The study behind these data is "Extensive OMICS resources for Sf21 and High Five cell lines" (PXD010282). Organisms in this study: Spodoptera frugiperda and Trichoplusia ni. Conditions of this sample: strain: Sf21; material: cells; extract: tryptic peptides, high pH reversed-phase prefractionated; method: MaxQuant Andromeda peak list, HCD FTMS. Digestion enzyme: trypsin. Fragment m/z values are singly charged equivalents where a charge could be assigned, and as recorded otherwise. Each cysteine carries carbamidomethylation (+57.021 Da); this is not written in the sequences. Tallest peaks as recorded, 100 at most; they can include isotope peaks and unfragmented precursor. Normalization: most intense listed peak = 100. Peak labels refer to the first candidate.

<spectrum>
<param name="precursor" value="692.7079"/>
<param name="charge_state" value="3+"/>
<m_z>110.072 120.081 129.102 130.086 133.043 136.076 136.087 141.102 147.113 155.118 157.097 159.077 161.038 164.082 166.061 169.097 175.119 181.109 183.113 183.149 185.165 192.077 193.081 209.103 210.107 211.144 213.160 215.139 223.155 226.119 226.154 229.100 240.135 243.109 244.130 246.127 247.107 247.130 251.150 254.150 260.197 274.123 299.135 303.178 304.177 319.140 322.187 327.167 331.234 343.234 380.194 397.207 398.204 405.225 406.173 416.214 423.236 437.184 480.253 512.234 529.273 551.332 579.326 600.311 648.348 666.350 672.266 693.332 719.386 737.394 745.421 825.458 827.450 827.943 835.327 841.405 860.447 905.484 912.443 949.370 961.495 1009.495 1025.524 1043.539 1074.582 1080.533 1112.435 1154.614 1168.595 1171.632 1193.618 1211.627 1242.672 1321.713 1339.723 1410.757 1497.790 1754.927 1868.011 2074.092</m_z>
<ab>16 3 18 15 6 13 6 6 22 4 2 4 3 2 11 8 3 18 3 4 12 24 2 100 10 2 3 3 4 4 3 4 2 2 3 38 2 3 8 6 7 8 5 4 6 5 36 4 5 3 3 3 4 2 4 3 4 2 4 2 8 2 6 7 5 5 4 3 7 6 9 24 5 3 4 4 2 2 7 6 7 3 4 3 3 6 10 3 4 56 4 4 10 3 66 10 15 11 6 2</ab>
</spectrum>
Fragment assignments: immonium H 110.072, y1-H2O 129.102, y1-NH3 130.086, internal AP-CO 141.102, y1 147.113, internal GV 157.097, internal TG 159.077, internal AP 169.097, a2 181.109, internal PL-CO 183.149, b2 209.103, b2 13C 210.107, internal PL 211.144, internal LT 215.139, internal HL-CO 223.155, internal GVS-H2O 226.119, internal APA 240.135, internal GVS 244.130, internal HL 251.150, y2 260.197, b3-H2O 304.177, b3 322.187, internal SAPA 327.167, y3 331.234, b4-H2O 405.225, b4 423.236, b5 480.253, a6 551.332, b6 579.326, b7-H2O 648.348, b8-H2O 719.386, b8 737.394, y6 745.421, y16 2+ 827.450, y7 860.447, b10 905.484, y8 961.495, y9 1074.582, y10-NH3 1154.614, y10 1171.632, y11 1242.672, y12-H2O 1321.713, y12 1339.723, y13 1410.757, y14 1497.790, y17 1754.927, y18 1868.011
Sequence: AHLTGVSAPAPLTDREEALK (prob. 99%)
Modifications: none
Monoisotopic mass: 2075.1011 Da
Mass error: +0.4 ppm
Intensity explained: 63%
Bond coverage: 16 of 19